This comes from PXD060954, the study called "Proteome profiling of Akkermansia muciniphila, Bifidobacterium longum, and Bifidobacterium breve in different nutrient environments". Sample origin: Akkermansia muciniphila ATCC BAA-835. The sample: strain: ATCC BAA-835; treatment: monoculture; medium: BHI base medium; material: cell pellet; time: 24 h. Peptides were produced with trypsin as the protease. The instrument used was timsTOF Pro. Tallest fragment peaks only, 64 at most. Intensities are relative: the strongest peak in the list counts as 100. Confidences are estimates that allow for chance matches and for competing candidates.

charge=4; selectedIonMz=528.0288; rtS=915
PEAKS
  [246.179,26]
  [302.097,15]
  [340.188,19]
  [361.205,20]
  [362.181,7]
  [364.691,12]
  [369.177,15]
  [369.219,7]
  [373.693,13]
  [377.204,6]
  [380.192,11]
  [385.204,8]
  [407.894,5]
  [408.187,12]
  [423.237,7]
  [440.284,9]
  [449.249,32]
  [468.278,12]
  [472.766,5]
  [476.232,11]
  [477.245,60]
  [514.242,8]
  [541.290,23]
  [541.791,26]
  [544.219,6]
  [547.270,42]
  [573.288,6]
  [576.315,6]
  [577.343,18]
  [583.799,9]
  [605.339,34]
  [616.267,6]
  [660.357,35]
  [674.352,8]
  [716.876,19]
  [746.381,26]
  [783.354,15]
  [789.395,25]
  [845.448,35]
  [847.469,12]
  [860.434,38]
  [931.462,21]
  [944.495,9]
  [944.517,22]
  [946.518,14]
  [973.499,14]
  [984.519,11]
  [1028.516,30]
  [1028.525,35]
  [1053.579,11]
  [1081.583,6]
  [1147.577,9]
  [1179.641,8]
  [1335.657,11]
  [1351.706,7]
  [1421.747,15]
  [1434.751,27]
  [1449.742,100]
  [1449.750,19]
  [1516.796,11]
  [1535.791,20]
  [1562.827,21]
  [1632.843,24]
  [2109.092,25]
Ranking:
1. PEIHPTAVVHPAAEIADDVK	99%
Elemental formula: C94H149N25O30
Error: -2.0 ppm
Cleavages seen: 16 of 19
From protein: Acyl-[acyl-carrier-protein]--UDP-N-acetylglucosamine O-acyltransferase (lpxA, B2ULY0)
Protein's organism: Akkermansia muciniphila
Order not fixed by the main ion series: P1-I3, V19-K20
Peak annotations: 246.179 y2, 361.205 y3, 476.232 y4, 547.270 y5, 660.357 y6, 789.395 y7, 860.434 y8, 931.462 y9, 1028.525 y10, 1434.751 y14, 1535.791 y15, 1632.843 y16, 340.188 b3, 477.245 b4, 746.381 b7, 373.693 b7^2, 845.448 b8, 944.517 b9, 472.766 b9^2, 1081.583 b10, 541.290 b10^2, 1449.750 b14, 1562.827 b15, 1147.577 y11-H2O, 364.691 b7-H2O^2, 449.249 a4, 1053.579 a10, 1421.747 a14, 2109.092 parent, 302.097 internal-ADD, 362.181 internal-EIH-H2O, 369.177 internal-PAAE, 380.192 internal-EIH, 385.204 internal-AAEI, 468.278 internal-PTAVV, 605.339 internal-PTAVVH, 541.791 b10^2 13C